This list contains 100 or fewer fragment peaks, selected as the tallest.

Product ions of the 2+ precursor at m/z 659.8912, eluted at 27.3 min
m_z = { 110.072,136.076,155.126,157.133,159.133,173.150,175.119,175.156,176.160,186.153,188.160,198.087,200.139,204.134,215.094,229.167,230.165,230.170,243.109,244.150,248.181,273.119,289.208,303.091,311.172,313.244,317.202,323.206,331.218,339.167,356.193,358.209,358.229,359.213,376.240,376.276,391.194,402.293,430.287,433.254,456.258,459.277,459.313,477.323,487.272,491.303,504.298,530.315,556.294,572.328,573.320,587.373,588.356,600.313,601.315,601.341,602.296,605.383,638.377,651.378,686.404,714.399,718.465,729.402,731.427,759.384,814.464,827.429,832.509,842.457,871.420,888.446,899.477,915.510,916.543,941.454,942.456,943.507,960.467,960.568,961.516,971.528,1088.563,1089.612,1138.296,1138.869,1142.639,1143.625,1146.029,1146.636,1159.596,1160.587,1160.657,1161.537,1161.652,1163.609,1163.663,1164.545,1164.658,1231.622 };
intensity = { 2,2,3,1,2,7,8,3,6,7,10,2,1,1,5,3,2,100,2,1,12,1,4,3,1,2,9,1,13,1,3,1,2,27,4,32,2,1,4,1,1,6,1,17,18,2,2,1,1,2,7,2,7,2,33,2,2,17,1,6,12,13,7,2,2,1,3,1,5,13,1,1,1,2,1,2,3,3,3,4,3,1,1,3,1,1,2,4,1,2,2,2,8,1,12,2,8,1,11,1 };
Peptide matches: {"(tmt)-EQNIQTK(tmt)": 0.99}
Error: +1.5 ppm | Share of listed intensity explained: 62% | Cleavages seen: 6 of 6 | Neutral mass: 1317.768 Da
Peaks accounted for: 230.170 is whole tag | 243.109 is internal-QN | 331.218 is a1 | 356.193 is internal-QNI | 359.213 is b1 | 376.276 is y1 | 459.277 is a2 | 459.313 is y2-H2O | 477.323 is y2 | 487.272 is b2 | 573.320 is a3 | 587.373 is y3-H2O | 588.356 is y3-NH3 | 601.315 is b3 | 605.383 is y3 | 651.378 is precursor-NH3++ | 686.404 is a4 | 714.399 is b4 | 718.465 is y4 | 814.464 is a5 | 832.509 is y5 | 842.457 is b5 | 915.510 is a6 | 943.507 is b6 | 960.568 is y6

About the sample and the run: Sample from Plasmodium falciparum. Live parasite cells treated with SC83288 dose series or DMSO, heat challenged, soluble proteins digested, TMT labelled (DMSO TMT131, highest dose TMT126), pooled, high-pH reversed-phase fractionated into 20 fractions, analysed on Q Exactive. Experimental condition: run type: fraction series; material: live cells; treatment: SC83288 dose series and vehicle (DMSO); thermal challenge temperature: 37 °C; TMT channels: 10-point SC83288 concentration range and DMSO; fraction: 8. The sample was digested using trypsin. The instrument was Q Exactive, and the fragmentation method was HCD.